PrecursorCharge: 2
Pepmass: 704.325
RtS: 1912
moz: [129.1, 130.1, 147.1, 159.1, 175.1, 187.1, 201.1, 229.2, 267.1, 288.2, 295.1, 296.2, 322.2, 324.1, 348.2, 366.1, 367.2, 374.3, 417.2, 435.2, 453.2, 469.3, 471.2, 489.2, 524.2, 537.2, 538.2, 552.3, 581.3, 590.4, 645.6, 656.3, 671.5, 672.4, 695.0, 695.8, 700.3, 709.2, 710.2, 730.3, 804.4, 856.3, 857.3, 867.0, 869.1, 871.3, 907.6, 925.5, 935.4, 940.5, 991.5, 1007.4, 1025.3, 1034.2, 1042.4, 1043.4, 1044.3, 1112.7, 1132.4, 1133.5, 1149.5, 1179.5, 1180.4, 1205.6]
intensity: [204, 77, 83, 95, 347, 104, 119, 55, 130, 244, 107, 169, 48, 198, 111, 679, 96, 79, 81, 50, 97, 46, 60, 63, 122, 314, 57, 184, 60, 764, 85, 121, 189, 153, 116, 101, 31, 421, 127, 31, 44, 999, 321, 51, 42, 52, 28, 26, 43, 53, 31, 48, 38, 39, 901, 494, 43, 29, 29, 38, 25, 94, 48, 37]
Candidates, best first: {"VEHWFGDYAQR": 0.99}
Chemical formula: C65H86N18O18
Theoretical neutral mass: 1406.6367 Da
Intensity explained: 67%
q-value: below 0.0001
Observed mass: 1406.635 Da
Fragment assignments: 175.1 = y1, 374.3 = y3, 537.2 = y4, 709.2 = y6, 856.3 = y7, 1042.4 = y8, 1179.5 = y9, 590.4 = y9^2+, 229.2 = b2, 366.1 = b3, 552.3 = b4, 871.3 = b7, 1025.3 = y8-17, 348.2 = b3-18, 201.1 = a2, 524.2 = a4, 1205.6 = a10, 159.1 = Imm-W, 367.2 = b3 isotope, 538.2 = y4 isotope, 710.2 = y6 isotope, 857.3 = y7 isotope, 1043.4 = y8 isotope, 1180.4 = y9 isotope

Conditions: Proteolysis was carried out with trypsin. MS instrument: Orbitrap Fusion | fragmentation: HCD. Fragments were measured at unit resolution, so match them within 0.5 m/z.